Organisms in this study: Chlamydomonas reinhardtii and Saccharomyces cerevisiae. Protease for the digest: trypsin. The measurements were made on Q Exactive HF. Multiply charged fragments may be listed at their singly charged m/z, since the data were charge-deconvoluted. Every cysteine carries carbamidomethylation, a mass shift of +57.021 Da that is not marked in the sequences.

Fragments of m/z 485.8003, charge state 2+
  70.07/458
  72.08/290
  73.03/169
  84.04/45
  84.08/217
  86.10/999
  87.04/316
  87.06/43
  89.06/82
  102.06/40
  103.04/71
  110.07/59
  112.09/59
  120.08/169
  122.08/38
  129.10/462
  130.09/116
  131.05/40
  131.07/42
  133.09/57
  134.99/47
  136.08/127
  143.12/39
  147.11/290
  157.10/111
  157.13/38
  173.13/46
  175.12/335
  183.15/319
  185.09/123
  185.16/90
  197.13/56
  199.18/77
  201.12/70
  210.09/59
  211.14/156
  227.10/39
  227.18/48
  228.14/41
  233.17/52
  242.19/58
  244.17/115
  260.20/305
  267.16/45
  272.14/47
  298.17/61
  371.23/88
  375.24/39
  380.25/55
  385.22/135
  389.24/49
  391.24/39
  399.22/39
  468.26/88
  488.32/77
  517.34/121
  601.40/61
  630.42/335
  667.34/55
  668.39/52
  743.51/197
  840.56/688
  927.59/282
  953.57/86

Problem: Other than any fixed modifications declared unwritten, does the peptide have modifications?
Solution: Yes. The peptide carries the following: carbamylation on the N-terminus.

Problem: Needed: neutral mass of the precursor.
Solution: First m/z − 1.00728, then × 2: 969.586 Da.

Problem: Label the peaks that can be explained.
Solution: {"imm(P)": 70.07, "imm(E-H2O)": 84.04, "imm(K-NH3)": 84.08, "imm(L/I)": 86.10, "imm(E)": 102.06, "y1-H2O": 129.10, "y1-NH3": 130.09, "b1": 131.05, "y1": 147.11, "internal PI-CO": 183.15, "internal II-CO": 199.18, "b2-H2O": 210.09, "internal PI": 211.14, "internal II": 227.18, "y2-H2O": 242.19, "y2": 260.20, "y3-H2O": 371.23, "y3": 389.24, "y4": 517.34, "y5": 630.42, "y6": 743.51, "y7": 840.56}

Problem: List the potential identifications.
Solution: (+43.01)-SPIIKELK - probable, 90%

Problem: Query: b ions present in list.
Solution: b1.

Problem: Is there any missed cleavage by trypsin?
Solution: 1, located after K5.

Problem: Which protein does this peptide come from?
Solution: ATP-dependent molecular chaperone HSC82 (HSC82, P15108, Saccharomyces cerevisiae), residues 615 to 622; number of other genes with the same peptide: 1.